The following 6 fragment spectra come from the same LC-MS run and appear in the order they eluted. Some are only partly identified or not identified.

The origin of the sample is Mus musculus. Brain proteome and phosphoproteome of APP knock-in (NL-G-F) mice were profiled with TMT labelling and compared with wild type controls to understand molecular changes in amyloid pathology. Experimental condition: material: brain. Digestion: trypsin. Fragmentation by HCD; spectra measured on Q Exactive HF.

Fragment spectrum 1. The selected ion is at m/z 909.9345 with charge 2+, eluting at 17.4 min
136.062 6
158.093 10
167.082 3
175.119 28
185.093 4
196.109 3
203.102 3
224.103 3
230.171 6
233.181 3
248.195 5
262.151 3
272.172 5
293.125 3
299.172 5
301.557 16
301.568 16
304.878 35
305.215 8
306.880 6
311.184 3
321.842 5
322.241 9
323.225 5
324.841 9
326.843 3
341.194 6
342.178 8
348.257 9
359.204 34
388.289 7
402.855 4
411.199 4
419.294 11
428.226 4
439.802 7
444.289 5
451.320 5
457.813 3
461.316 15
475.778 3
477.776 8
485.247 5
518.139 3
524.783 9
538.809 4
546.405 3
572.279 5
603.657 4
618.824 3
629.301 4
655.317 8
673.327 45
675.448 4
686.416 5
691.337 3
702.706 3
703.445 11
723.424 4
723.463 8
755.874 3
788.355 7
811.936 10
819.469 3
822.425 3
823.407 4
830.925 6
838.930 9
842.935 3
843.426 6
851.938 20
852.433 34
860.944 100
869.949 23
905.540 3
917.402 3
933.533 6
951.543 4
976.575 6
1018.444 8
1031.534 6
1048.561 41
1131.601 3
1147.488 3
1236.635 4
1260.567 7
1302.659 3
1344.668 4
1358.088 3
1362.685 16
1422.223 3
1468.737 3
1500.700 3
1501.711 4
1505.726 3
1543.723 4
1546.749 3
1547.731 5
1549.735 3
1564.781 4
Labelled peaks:
m/z 158.093: y1-NH3
m/z 167.082: PS-H2O internal
m/z 175.119: y1
m/z 185.093: PS internal
m/z 262.151: y2
m/z 305.215: intact tag
m/z 341.194: y3-H2O
m/z 342.178: y3-NH3
m/z 359.204: y3
m/z 428.226: y4-H3PO4
m/z 461.316: b1
m/z 485.247: y5-H3PO4
m/z 524.783: b6^2+
m/z 546.405: a2
m/z 572.279: y6-H3PO4
m/z 618.824: b8^2+
m/z 673.327: y7-H3PO4
m/z 675.448: a3
m/z 686.416: b3-NH3
m/z 703.445: b3
m/z 788.355: y8-H3PO4
m/z 860.944: prec-H3PO4^2+
m/z 905.540: a5
m/z 917.402: y9-H3PO4
m/z 933.533: b5
m/z 1018.444: y10-H3PO4
m/z 1031.534: b6-NH3
m/z 1048.561: b6
m/z 1131.601: b7-H2O
m/z 1147.488: y11-H3PO4
m/z 1236.635: b8
m/z 1260.567: y12-H3PO4
m/z 1362.685: b10-H3PO4
Candidates, best first: {"[+304.2071]-RLETEDTSGS[+79.9663]PSR": 0.99}
Modifications: a TMTpro tag on the N-terminus and phosphorylation on S10
Backbone bonds with an ion: 8 of 12
Protein's organism: Mus musculus

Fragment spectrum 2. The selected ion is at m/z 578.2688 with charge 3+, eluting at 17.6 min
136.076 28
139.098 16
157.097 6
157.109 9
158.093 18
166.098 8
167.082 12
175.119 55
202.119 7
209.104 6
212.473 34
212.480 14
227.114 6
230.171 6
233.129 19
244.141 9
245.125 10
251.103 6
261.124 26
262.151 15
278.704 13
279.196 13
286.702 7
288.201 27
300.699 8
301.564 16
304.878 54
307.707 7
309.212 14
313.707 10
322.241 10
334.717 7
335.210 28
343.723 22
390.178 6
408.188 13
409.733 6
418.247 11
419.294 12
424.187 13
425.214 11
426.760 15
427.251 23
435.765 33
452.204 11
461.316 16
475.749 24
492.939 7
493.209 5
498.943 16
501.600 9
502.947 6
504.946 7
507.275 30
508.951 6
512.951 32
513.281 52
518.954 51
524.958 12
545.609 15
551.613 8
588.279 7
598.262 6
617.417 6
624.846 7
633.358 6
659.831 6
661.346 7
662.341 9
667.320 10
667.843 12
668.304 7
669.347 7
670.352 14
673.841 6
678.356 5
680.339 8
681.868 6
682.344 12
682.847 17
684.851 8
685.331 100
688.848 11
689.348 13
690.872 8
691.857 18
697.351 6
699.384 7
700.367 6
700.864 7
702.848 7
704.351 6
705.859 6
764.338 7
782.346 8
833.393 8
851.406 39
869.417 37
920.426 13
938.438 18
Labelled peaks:
m/z 136.076: immonium Y
m/z 157.109: y1-H2O
m/z 158.093: y1-NH3
m/z 175.119: y1
m/z 244.141: y2-H2O
m/z 245.125: y2-NH3
m/z 262.151: y2
m/z 300.699: b2-NH3^2+
m/z 309.212: b2^2+
m/z 343.723: b3-H3PO4^2+
m/z 408.188: y3-NH3
m/z 424.187: PYY internal
m/z 425.214: y3
m/z 461.316: b1
m/z 475.749: b5-H3PO4^2+
m/z 545.609: prec-H3PO4^3+
m/z 588.279: y4
m/z 617.417: b2
m/z 667.320: y5-H2O
m/z 668.304: y5-NH3
m/z 685.331: y5
m/z 851.406: y7-H3PO4
Candidates, best first: {"[+304.2071]-RRS[+79.9663]PS[+79.9663]PYYSR": 0.99}
Modifications: a TMTpro tag on the N-terminus, phosphorylation on S3 and phosphorylation on S5
Backbone bonds with an ion: 7 of 9

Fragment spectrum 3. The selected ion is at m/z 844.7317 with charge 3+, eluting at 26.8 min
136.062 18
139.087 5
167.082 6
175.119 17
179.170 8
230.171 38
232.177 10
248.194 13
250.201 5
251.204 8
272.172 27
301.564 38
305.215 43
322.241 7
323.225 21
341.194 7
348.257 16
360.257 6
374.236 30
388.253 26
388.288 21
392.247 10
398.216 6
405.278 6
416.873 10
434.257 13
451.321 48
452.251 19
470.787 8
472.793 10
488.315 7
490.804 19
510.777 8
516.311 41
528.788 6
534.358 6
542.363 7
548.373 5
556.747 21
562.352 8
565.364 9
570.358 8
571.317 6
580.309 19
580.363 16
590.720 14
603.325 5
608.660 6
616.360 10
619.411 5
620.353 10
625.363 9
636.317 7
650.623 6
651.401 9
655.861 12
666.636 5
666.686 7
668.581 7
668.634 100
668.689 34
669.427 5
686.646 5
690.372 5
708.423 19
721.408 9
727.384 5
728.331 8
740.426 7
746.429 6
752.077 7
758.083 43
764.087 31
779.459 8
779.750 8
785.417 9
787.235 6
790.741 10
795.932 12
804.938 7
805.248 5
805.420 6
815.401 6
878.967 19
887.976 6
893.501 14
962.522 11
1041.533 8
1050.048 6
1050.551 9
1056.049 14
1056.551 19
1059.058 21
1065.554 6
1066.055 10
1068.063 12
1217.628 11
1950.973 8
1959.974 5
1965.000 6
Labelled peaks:
m/z 305.215: intact tag
m/z 451.321: y1
m/z 452.251: b1
m/z 516.311: b2-CH4SO
m/z 562.352: y2-H2O
m/z 580.309: b2
m/z 580.363: y2
m/z 616.360: y9-H3PO4^2+
m/z 651.401: y3
m/z 708.423: y4
m/z 728.331: b10-NH3^2+
m/z 779.459: y5
m/z 805.420: b4
m/z 815.401: y13-H3PO4^2+
m/z 893.501: y6
m/z 962.522: y7-H3PO4
Candidates, best first: {"[+304.2071]-M[+15.9949]QPQS[+79.9663]SGSLRS[+79.9663]NAGAEK[+304.2071]": 0.25, "[+304.2071]-M[+15.9949]QPQSS[+79.9663]GSLRS[+79.9663]NAGAEK[+304.2071]": 0.25, "[+304.2071]-M[+15.9949]QPQSSGS[+79.9663]LRS[+79.9663]NAGAEK[+304.2071]": 0.20, "[+304.2071]-M[+15.9949]QPQS[+79.9663]S[+79.9663]GSLRSNAGAEK[+304.2071]": 0.05, "other": 0.25}
Too few site-determining ions to place the modification firmly.

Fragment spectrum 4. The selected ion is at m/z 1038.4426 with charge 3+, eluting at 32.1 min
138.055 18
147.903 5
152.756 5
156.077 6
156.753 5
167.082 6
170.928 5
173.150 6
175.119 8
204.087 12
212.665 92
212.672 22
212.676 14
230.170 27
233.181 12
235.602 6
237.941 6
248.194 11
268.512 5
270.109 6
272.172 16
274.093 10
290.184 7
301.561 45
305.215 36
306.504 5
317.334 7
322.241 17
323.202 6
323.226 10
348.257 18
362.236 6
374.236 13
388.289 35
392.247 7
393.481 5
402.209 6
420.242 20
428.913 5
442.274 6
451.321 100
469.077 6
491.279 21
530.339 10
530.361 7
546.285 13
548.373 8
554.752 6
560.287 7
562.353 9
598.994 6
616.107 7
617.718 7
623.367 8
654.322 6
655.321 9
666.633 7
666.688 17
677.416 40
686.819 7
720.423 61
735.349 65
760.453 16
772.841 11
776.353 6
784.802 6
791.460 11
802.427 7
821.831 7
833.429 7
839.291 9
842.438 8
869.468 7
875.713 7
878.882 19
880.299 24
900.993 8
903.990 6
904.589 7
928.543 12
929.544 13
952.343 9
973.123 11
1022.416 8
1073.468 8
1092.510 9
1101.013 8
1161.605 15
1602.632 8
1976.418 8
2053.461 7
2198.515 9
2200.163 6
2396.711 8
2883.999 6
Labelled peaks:
m/z 270.109: DGP internal
m/z 305.215: intact tag
m/z 362.236: b1
m/z 451.321: y1
m/z 491.279: b2
m/z 623.367: y3
m/z 686.819: b10-H3PO4^2+
m/z 720.423: y4
m/z 735.349: b4
m/z 772.841: b12-H3PO4^2+
m/z 791.460: y5
m/z 821.831: b12^2+
m/z 1161.605: y9
Candidates, best first: {"[+304.2071]-GEEDGPEERS[+79.9663]GDET[+79.9663]PGSEAPGDK[+304.2071]": 0.90}
Modifications: a TMTpro tag on the N-terminus, phosphorylation on S10, phosphorylation on T14 and a TMTpro tag on K23
Backbone bonds with an ion: 9 of 22

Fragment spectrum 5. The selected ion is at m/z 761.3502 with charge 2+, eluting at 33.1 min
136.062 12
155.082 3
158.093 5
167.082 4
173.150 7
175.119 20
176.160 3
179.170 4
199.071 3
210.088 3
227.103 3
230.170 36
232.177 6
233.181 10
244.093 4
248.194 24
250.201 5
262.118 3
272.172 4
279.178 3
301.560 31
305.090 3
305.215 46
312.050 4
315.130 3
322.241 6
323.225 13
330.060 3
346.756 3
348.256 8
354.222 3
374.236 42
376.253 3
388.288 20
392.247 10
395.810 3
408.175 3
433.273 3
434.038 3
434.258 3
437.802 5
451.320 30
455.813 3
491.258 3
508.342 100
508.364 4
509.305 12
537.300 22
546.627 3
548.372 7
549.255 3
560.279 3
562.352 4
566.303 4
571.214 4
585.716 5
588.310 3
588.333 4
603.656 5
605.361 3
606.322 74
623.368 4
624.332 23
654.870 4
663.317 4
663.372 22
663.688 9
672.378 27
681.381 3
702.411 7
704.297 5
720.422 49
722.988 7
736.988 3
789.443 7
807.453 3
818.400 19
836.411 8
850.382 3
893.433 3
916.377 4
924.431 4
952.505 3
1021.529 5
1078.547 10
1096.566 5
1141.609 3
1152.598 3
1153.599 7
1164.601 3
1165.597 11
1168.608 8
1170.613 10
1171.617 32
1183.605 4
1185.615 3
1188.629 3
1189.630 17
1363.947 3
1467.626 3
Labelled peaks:
m/z 305.215: intact tag
m/z 451.320: y1
m/z 508.342: y2
m/z 537.300: b2-H3PO4
m/z 605.361: y3-H2O
m/z 623.368: y3
m/z 702.411: y4-H2O
m/z 704.297: b3-H3PO4
m/z 720.422: y4
m/z 789.443: y5-H3PO4
m/z 916.377: b5-H3PO4
m/z 952.505: y6-H3PO4
Candidates, best first: {"[+304.2071]-S[+79.9663]YS[+79.9663]PDGK[+304.2071]": 0.98}
Modifications: a TMTpro tag on the N-terminus, phosphorylation on S1, phosphorylation on S3 and a TMTpro tag on K7
Backbone bonds with an ion: 4 of 6

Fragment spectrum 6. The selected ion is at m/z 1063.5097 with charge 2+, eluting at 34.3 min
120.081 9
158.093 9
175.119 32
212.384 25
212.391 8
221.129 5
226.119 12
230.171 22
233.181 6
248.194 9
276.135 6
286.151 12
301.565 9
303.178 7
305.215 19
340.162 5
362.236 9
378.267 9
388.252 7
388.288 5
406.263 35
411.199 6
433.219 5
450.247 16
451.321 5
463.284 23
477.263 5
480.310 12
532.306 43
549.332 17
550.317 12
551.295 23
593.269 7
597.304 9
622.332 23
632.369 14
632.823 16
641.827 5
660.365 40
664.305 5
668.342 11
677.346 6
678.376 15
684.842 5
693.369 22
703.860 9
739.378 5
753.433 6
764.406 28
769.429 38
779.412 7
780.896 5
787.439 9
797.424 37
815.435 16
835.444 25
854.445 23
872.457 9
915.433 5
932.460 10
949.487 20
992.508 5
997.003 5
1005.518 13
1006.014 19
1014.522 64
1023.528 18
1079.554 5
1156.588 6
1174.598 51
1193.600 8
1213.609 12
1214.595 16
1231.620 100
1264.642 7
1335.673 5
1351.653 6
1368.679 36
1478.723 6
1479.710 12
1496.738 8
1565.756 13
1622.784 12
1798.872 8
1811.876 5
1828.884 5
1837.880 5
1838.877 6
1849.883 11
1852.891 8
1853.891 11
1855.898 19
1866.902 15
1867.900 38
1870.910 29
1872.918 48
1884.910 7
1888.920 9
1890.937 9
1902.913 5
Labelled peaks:
m/z 120.081: immonium F
m/z 158.093: y1-NH3
m/z 175.119: y1
m/z 226.119: PQ internal
m/z 276.135: FQ internal
m/z 286.151: y2-NH3
m/z 303.178: y2
m/z 305.215: intact tag
m/z 340.162: PQN internal
m/z 378.267: a1
m/z 406.263: b1
m/z 411.199: PQNA internal
m/z 433.219: y3-NH3
m/z 450.247: y3
m/z 463.284: b2
m/z 532.306: b3-H3PO4
m/z 551.295: y4
m/z 597.304: b9-H3PO4^2+
m/z 622.332: y5
m/z 632.823: b10-H3PO4^2+
m/z 660.365: b4-H3PO4
m/z 668.342: b11-H3PO4^2+
m/z 684.842: y13^2+
m/z 693.369: y6
m/z 703.860: b12-H3PO4^2+
m/z 739.378: b13-H3PO4^2+
m/z 764.406: y7
m/z 797.424: b5-H3PO4
m/z 835.444: y8
m/z 854.445: b6-H3PO4
m/z 932.460: y9-NH3
m/z 949.487: y9
m/z 1014.522: prec-H3PO4^2+
m/z 1079.554: b8-H3PO4
m/z 1156.588: y11-H2O
m/z 1174.598: y11
m/z 1193.600: b9-H3PO4
m/z 1213.609: y12-H2O
m/z 1214.595: y12-NH3
m/z 1231.620: y12
m/z 1264.642: b10-H3PO4
m/z 1335.673: b11-H3PO4
m/z 1351.653: y13-NH3
m/z 1368.679: y13
m/z 1478.723: y14-H2O
m/z 1479.710: y14-NH3
m/z 1496.738: y14
m/z 1565.756: y15-H3PO4
m/z 1622.784: y16-H3PO4
Candidates, best first: {"[+304.2071]-TGS[+79.9663]QHGPQNAAAATFQR": 0.99}
Modifications: a TMTpro tag on the N-terminus and phosphorylation on S3
Backbone bonds with an ion: 15 of 16
Protein's organism: Mus musculus